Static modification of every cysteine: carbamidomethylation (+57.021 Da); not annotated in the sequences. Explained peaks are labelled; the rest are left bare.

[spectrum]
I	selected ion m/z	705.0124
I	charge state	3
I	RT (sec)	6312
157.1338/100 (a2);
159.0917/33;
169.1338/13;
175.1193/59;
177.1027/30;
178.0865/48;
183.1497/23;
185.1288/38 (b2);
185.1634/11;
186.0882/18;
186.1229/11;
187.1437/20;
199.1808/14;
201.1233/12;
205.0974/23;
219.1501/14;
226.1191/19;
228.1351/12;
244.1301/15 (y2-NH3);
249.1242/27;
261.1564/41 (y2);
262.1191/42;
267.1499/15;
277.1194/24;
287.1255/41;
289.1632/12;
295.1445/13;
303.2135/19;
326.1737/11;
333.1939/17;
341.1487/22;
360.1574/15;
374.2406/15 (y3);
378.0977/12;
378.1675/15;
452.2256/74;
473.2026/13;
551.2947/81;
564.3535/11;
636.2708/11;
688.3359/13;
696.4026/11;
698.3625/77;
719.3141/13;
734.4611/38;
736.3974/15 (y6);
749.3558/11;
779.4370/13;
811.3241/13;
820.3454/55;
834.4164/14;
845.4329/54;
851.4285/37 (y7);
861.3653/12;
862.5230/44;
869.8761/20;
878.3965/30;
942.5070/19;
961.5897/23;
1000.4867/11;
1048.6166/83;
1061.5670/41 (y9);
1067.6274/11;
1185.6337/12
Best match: AIFETIDDM[Oxidation]PLDNTFINK (90%)
PTMs: oxidation on M9
Monoisotopic mass: 2112.0085 Da
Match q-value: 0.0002
Source protein: deoxyribose-phosphate aldolase (A0A8R2AQK8)
Species: Bombyx mori
Likely co-fragmented peptide: GFGVSVQGIIIYR, charge 2, m/z 704.90; its peaks: y1 (175.1193) | b2 (205.0974) | b3 (262.1191) | y4 (564.3535) | y6 (734.4611) | y8 (961.5897) | y9 (1048.6166)

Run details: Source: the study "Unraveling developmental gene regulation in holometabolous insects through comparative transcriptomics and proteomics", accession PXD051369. Sample organism: Bombyx mori. Experimental condition: material: whole animal; time: egg, freshly laid (white); stage: egg. Cleaved with trypsin. Tandem mass spectra were obtained on Orbitrap Exploris 480 by means of HCD fragmentation.